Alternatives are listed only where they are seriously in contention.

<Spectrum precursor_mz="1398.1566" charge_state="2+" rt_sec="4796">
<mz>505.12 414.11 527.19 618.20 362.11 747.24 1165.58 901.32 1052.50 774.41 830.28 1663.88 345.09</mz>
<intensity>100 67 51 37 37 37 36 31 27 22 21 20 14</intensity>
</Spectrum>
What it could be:
- C[+57.0215]SN[-17.0265]C[+57.0215]LETAVDGELVVLYDVNREEK (tentative, 40%)
- anything else (tentative, 60%)
Peak annotations:
y(6)	774.41
y(8) +YD	1052.50
y(9) +L	1165.58
b(3) +C[+57.0215]SN[-17.0265]	345.09
b(4) +C[+57.0215]	505.12
b(5) +L	618.20
b(6) +E	747.24
b(7)-H2O	830.28
b(8)-H2O	901.32

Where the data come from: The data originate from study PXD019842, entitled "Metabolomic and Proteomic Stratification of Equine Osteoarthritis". Taxon: Equus caballus. Recorded for this sample: material: synovial fluid; extract: ProteoMiner depleted. Digestion of the proteins employed trypsin. Source instrument: Q Exactive.